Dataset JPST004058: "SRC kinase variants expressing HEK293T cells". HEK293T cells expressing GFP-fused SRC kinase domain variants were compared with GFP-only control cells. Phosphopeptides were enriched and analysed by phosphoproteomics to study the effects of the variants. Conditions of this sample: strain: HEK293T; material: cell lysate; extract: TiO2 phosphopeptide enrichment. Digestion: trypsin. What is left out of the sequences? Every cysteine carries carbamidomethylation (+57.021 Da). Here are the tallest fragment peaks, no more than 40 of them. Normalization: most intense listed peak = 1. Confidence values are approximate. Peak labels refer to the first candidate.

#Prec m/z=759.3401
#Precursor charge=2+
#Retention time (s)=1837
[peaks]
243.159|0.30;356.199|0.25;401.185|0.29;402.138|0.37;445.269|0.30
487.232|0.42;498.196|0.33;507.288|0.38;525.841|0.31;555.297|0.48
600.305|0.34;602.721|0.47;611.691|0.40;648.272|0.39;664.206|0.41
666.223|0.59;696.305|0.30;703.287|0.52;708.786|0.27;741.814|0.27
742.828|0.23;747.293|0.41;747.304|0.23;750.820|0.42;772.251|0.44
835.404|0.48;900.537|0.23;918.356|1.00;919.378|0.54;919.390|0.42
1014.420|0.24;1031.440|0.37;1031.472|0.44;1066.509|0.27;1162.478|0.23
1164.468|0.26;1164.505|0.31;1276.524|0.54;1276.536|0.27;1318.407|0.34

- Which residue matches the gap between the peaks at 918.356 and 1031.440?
  The gap amounts to 113.084; the matching residue is leucine or isoleucine (L/I) at residue mass 113.084.

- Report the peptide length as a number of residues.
  Peptide length = 12 residues.

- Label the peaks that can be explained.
  747.29 [y5]; 918.36 [y7 +GN]; 1031.44 [y8 +L]; 1162.48 [y9 +M]; 1276.52 [y10 +N]; 487.23 [b4]; 750.82 [precursor-NH3++]

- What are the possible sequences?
  IQNMLGNY(ph)EEVK
Confidence in the match: secure, 99%

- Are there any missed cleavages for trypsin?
  Missed sites: 0.

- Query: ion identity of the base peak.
  The ion y7 accounts for m/z 918.356: the last 7 residues (GNYEEVK), charge 1+.

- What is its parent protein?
  AF4/FMR2 family member 1 (AFF1, P51825), residues 57 to 68.

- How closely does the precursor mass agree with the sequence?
  The calculated m/z equals 759.3389; accordingly, the error equals +1.5 ppm.